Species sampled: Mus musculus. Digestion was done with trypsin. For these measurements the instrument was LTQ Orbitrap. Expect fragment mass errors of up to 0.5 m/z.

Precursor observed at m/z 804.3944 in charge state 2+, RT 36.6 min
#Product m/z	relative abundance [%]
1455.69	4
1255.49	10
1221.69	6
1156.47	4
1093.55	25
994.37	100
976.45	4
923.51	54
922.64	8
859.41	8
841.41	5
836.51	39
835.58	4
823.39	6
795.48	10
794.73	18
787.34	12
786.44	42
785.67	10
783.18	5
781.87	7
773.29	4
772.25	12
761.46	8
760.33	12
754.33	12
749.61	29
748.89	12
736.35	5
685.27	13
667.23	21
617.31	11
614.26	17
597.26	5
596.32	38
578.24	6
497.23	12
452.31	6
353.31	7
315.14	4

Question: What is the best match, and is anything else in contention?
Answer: EAGEQVASSPAEVAEK[Label:13C(6)]
Posterior probability: 0.99

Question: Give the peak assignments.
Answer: 994.37: y10, 923.51: y9, 836.51: y8, 596.32: b6-H2O, 749.61: y7, 1093.55: y11, 667.23: b7-H2O, 614.26: b6, 685.27: b7, 497.23: b5-H2O, 772.25: b8, 754.33: b8-H2O, 1255.49: b13, 795.48: parent-H2O++, 859.41: b9, 353.31: y3, 452.31: y4, 1221.69: y12, 841.41: b9-H2O, 1156.47: b12, 1455.69: b15, 976.45: y10-H2O, 773.29: b8 M+1

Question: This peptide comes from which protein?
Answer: 3-hydroxyisobutyrate dehydrogenase, mitochondrial (Hibadh, Q99L13), residues 79 to 94.

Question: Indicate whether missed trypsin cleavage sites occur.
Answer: No.

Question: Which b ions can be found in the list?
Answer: b6, b7, b8, b9, b12, b13 and b15.

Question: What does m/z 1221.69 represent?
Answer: The peak at m/z 1221.69 belongs to y12, i.e. the last 12 residues (QVASSPAEVAEK), charge 1+.